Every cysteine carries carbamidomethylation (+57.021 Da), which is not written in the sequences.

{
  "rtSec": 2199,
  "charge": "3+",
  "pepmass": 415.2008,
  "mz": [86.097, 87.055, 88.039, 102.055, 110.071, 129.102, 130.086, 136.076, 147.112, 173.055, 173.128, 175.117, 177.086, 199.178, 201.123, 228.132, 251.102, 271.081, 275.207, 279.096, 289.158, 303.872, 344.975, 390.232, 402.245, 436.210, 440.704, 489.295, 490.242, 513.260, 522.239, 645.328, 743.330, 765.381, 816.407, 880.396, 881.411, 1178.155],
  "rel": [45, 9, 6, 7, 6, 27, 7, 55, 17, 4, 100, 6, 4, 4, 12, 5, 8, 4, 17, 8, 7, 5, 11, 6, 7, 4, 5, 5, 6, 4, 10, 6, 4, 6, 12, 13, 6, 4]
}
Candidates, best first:
* SLYDEM(ox)VDKK [near certain]
Molecular formula: C53H86N12O20S | Monoisotopic mass: 1242.5802 Da | Precursor error: +0.3 ppm | Intensity explained: 79% | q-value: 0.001 | Protein match: Sucrase-isomaltase, intestinal (Mgam, A0A571BF69) | Location: 3024-3033 | Measured neutral mass: 1242.581 Da | Termini: one end was not made by the enzyme | Residues whose order the peaks leave open: S1-L2, E5-M6
Matched peaks:
147.112,y1
275.207,y2
390.232,y3
489.295,y4
765.381,y6
880.396,y7
440.704,y7^2+
522.239,y8^2+
201.123,b2
129.102,y1-H2O
130.086,y1-NH3
816.407,y7-CH4SO
490.242,y8-CH4SO^2+
173.128,a2
251.102,internal YD-CO
279.096,internal YD
86.097,imm L/I
88.039,imm D
102.055,imm E
136.076,imm Y

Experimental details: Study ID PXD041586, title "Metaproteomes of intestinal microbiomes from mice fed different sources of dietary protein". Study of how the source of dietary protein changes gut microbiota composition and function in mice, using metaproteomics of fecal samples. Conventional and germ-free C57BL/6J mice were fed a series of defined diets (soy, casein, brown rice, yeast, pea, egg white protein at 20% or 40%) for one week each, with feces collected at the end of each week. Sample conditions: strain: C57BL/6J; material: feces; treatment: 20% casein protein diet. The proteins had been digested by trypsin. The spectra come from Q Exactive HF, and fragmentation was by HCD.